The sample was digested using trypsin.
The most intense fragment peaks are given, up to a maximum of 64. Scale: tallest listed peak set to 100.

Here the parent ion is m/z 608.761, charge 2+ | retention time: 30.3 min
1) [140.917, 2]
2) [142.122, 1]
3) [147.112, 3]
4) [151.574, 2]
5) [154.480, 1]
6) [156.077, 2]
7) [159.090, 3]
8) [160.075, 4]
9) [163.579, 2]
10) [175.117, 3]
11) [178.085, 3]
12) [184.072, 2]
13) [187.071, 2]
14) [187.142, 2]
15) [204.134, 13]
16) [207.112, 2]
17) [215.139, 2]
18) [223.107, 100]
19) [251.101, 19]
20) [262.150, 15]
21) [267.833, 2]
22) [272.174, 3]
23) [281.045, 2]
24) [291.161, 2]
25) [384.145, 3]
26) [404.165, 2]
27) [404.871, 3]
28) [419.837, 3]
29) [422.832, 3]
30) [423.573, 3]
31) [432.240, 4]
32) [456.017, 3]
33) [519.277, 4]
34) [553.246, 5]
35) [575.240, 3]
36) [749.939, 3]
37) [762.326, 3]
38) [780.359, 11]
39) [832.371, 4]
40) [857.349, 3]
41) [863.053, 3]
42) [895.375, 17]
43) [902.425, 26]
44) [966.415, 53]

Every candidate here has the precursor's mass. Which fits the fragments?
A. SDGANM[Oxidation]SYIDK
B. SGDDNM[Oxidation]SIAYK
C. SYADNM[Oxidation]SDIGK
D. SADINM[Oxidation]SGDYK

Result: C, SYADNM[Oxidation]SDIGK.

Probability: 99%
Marked peaks:
147.112 → y1
187.071 → internal AD
204.134 → y2
223.107 → a2
251.101 → b2
432.240 → y4
519.277 → y5
780.359 → y7
895.375 → y8
966.415 → y9